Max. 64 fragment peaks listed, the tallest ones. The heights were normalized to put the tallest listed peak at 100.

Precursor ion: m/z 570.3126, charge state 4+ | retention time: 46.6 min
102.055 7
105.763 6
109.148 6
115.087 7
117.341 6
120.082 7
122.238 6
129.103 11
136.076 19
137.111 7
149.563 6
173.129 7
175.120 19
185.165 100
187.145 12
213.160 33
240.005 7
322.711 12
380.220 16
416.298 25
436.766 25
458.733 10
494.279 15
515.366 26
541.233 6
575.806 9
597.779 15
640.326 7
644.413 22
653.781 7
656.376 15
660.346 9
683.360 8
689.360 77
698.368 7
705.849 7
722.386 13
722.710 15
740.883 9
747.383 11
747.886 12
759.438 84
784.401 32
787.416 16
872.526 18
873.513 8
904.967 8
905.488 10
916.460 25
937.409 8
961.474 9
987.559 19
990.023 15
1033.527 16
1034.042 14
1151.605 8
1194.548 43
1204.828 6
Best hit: IVSGIERIMEYDIDEVLKR
Match confidence: almost certain, 99%
Calculated monoisotopic mass: 2277.2039 Da
Explained intensity: 61%
Cleavages seen: 14 of 18
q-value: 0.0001
Source protein: DZANK-type domain-containing protein (MMP1261, Q6LXT6)
Neutral mass: 2277.221 Da
Order not shown by the fragments: G4-I5, E6-I8, L17-K18
Assigned peaks:
mz,ion
185.17,a2
759.44,y6
689.36,y17+++
213.16,b2
515.37,y4
416.30,y3
436.77,y7++
644.41,y5
136.08,Imm-Y
175.12,y1
987.56,y8
872.53,y7
380.22,y6++
1033.53,y17++
990.02,y16++
494.28,y8++
722.39,y18+++
322.71,y5++
575.81,y9++
660.35,y16+++
904.97,y14++
705.85,y11++
102.06,Imm-E
640.33,y10++

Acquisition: Species in the dataset: Nitratidesulfovibrio vulgaris str. Hildenborough and Methanococcus maripaludis S2. Sample conditions: treatment: monoculture; material: whole cells; medium: CCMA medium, anaerobic, 37 °C; time: stationary phase. Digest: trypsin. The peptide ions were fragmented by HCD; the mass spectrometer was Orbitrap Exploris 480.